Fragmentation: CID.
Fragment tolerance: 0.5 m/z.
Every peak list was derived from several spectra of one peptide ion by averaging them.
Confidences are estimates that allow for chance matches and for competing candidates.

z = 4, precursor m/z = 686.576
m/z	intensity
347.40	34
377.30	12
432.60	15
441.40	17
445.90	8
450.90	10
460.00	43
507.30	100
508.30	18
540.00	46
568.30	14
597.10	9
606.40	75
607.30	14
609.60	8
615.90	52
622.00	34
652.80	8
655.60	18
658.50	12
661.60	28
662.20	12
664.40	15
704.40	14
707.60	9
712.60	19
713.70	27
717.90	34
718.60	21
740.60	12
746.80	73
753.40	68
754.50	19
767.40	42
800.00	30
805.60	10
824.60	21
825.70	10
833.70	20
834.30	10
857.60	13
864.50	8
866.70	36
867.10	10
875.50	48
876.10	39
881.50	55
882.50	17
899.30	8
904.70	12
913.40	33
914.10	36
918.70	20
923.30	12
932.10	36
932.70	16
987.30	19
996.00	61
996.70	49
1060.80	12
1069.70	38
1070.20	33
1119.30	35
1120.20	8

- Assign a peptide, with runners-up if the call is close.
  AYRPSETLC[Carbamidomethyl]GGELVDTLQFVC[Carbamidomethyl]GDR
Est. probability: 0.99

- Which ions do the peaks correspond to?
  y3 347.40, y4 507.30, y5 606.40, y6 753.40, y6^2 377.30, y7 881.50, y7^2 441.40, y11^2 655.60, y15^2 833.70, y16^2 913.40, b6 704.40, b8 918.70, b8^2 460.00, b9^2 540.00, b10^2 568.30, b11^2 597.10, b12^2 661.60, b13^2 717.90, b14^2 767.40, b16^2 875.50, b17^2 932.10, b18^2 996.00, b19^2 1069.70, b20^2 1119.30, y7-NH3 864.50, b18-H2O^2 987.30, y4 iso1 508.30, y5 iso1 607.30, y6 iso1 754.50, y7 iso1 882.50

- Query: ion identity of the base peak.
  The ion y4 gives the peak at m/z 507.30; it corresponds to the last 4 residues (CGDR), charge 1+.

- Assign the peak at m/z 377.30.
  Identity of m/z 377.30: y6^2 - the last 6 residues (FVCGDR), charge 2+.

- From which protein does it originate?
  Insulin-like growth factor 2 (IGF2, P01344), residues 25 to 48.

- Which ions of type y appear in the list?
  y3, y4, y5, y6, y7, y11, y15 and y16.